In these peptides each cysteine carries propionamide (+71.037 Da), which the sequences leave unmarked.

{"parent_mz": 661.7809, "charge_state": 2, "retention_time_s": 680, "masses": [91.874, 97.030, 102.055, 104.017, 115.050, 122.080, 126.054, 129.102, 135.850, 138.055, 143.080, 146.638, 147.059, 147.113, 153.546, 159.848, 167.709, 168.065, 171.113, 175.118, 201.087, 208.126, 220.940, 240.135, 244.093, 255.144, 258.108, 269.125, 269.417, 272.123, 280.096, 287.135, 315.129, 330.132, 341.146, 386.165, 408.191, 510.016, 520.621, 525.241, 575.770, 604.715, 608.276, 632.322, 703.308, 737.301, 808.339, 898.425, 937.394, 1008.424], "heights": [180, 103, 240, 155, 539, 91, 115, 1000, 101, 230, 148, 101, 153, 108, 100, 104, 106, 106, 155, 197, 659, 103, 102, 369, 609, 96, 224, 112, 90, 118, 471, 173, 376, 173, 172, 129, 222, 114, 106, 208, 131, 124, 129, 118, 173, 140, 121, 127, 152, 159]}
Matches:
1. GGEAAEAEAEKCS, firm
Chemical formula: C51H83N15O24S
Calculated monoisotopic mass: 1321.5456 Da
Mass error: +1.2 ppm
Share of listed intensity explained: 40%
Bond coverage: 9 of 12
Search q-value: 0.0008
From protein: Metallothionein-3 (MT3, P25713)
Position in protein: 53-65
Organism: Homo sapiens
Measured neutral mass: 1321.547 Da
Identified fragments: 102.055 = imm. E | 115.050 = b(2)+ | 244.093 = b(3)+ | 258.108 = int. GEA | 272.123 = int. EAA | 280.096 = y(2)+ | 287.135 = a(4)+ | 315.129 = b(4)+ | 330.132 = int. EAE | 386.165 = b(5)+ | 408.191 = y(3)+ | 608.276 = y(5)+ | 737.301 = y(6)+ | 808.339 = y(7)+ | 937.394 = y(8)+ | 1008.424 = y(9)+

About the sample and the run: Derived from Homo sapiens. Brain homogenised, sarkosyl-insoluble fraction isolated, FASP digestion with trypsin, C18 desalting; nanoLC (120 min gradient, C18) on Q Exactive, label-free DDA with HCD. Experimental condition: material: brain tissue, Brodmann area 39; extract: sarkosyl-insoluble fraction; clinical group: Pick's disease. Cleaved with trypsin. Acquisition: HCD on Q Exactive HF.